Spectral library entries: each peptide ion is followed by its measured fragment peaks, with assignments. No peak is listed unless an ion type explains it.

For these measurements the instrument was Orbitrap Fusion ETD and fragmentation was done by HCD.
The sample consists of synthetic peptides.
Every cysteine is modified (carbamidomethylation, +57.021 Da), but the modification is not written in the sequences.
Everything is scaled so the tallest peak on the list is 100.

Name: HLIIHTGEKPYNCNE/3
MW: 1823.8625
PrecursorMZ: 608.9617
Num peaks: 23
102.054 21 imm. E
110.071 100 imm. H
133.042 21 imm. C(cam)
136.075 19 imm. Y
148.060 18 y(1)
223.155 41 a(2)
245.076 35 y(2)-NH3
251.150 71 b(2)
262.102 18 y(2)
275.080 22 internal-NC
307.691 52 b(5)++
346.224 20 b(3)-H2O
364.233 38 b(3)
451.247 31 b(8)++
477.318 48 b(4)
602.950 41 parent-H2O+++
603.287 62 parent-NH3+++
645.354 28 b(11)++
693.860 21 b(12)-NH3++
702.379 21 b(12)++
773.880 19 b(13)-NH3++
796.293 21 y(6)
839.401 19 b(14)++
Reliability: 99%

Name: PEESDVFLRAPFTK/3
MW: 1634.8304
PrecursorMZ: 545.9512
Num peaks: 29
120.081 13 imm. F
129.102 17 y(1)-H2O
130.086 12 y(1)-NH3
147.113 21 y(1)
199.107 39 a(2)
227.102 35 b(2)
230.149 5 y(2)-H2O
248.160 18 y(2)
356.144 10 b(3)
490.287 6 y(8)++
492.281 8 y(4)
537.265 7 b(9)++
539.824 37 y(9)++
539.946 19 parent-H2O+++
558.202 16 b(5)
563.314 7 y(5)
572.784 16 b(10)++
597.337 9 y(10)++
621.309 4 b(11)++
640.853 32 y(11)++
694.842 8 b(12)++
696.368 21 y(12)-H2O++
705.374 95 y(12)++
719.419 7 y(6)
760.889 27 y(13)-H2O++
769.895 100 y(13)++
832.502 11 y(7)
979.571 17 y(8)
1144.567 5 b(10)
Reliability: 99%